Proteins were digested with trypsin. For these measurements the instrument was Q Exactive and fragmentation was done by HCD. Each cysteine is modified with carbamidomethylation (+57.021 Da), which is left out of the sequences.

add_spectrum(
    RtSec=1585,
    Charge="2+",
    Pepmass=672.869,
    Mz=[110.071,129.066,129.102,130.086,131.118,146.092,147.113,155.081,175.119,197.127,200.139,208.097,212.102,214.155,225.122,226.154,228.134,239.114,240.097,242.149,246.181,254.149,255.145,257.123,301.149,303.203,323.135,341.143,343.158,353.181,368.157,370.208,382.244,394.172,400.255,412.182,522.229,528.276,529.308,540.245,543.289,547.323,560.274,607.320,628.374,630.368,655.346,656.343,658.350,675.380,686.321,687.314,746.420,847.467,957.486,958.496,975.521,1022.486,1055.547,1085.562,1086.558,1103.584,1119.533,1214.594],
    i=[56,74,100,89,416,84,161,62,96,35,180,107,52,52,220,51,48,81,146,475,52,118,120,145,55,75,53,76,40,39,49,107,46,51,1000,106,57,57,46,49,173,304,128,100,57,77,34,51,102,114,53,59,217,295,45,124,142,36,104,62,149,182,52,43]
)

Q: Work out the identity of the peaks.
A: 147.113 (y1); 246.181 (y2); 303.203 (y3); 400.255 (y4); 547.323 (y5); 675.380 (y6); 746.420 (y7); 847.467 (y8); 975.521 (y9); 1103.584 (y10); 242.149 (b2); 370.208 (b3); 129.102 (y1-H2O); 130.086 (y1-NH3); 382.244 (y4-H2O); 658.350 (y6-NH3); 958.496 (y9-NH3); 1085.562 (y10-H2O); 1086.558 (y10-NH3); 543.289 (y10-H2O^2); 607.320 (y11-H2O^2); 225.122 (b2-NH3); 353.181 (b3-NH3); 214.155 (a2); 155.081 (int(PG)); 254.149 (int(PGV)); 257.123 (int(QQ)); 301.149 (int(QTA))

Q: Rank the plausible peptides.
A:
  LQQQTAQFPGVK (0.99)

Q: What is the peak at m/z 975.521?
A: At m/z 975.521: y9, corresponding to the last 9 residues (QTAQFPGVK), charge 1+.

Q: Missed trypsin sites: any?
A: No.

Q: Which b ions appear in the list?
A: b2 and b3.